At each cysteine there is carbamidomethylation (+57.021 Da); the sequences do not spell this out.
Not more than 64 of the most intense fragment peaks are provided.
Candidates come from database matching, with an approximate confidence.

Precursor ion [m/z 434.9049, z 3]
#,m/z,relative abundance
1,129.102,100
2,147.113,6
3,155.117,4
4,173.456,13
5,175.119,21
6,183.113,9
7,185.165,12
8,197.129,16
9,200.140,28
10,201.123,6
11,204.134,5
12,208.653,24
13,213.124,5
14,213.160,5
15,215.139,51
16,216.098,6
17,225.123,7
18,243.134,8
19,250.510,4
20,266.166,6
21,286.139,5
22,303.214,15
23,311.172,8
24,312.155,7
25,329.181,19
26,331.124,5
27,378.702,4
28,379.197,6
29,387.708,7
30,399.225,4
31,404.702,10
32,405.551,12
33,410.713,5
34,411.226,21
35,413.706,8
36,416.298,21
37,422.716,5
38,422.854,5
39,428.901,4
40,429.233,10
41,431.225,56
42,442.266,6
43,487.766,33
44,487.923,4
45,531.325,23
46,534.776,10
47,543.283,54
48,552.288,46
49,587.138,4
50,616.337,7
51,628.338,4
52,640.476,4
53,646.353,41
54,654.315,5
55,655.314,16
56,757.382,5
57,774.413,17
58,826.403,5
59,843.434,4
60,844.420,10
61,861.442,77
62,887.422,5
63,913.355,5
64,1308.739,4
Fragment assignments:
* 175.119 = y1 +R
* 303.214 = y2 +K
* 416.298 = y3 +L
* 208.653 = y3(2+)
* 531.325 = y4 +D
* 266.166 = y4(2+)
* 646.353 = y5 +D
* 774.413 = y6 +Q
* 387.708 = y6(2+)
* 861.442 = y7 +S
* 431.225 = y7(2+)
* 487.766 = y8(2+) +I
* 552.288 = y9(2+) +E
* 616.337 = y10(2+) +K
* 411.226 = y10(3+)
* 200.140 = b2 +AK
* 329.181 = b3 +E
* 442.266 = b4 +I
* 628.338 = y5-H2O
* 757.382 = y6-NH3
* 378.702 = y6-H2O(2+)
* 379.197 = y6-NH3(2+)
* 843.434 = y7-H2O
* 844.420 = y7-NH3
* 543.283 = y9-H2O(2+)
* 183.113 = b2-NH3
* 311.172 = b3-H2O
* 312.155 = b3-NH3
* 213.124 = b4-NH3(2+)
* 428.901 = prec-H2O(3+)
* 429.233 = prec-NH3(3+)
* 201.123 = int IS
* 215.139 = int EI-CO
* 216.098 = int SQ
* 225.123 = int EI-H2O
* 243.134 = int EI
* 331.124 = int SQD
Peptide matches:
#1 AKEISQDDLKR (99%)
PTMs: none | Chemical formula: C54H95N17O20 | Precursor error: -0.8 ppm | Share of listed intensity explained: 71% | Protein match: Ribosome-recycling factor (frr, Q3ZZC4) | Residues: 145-155 | Precursor neutral mass: 1301.693 Da

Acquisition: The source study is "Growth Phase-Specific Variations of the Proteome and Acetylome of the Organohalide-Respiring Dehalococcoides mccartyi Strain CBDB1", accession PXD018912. Sample: Dehalococcoides mccartyi CBDB1. Sample conditions: strain: CBDB1; material: cells; medium: carbonate-buffered synthetic medium with acetate, hydrogen and 1,2,3-trichlorobenzene. Proteolysis was carried out with trypsin.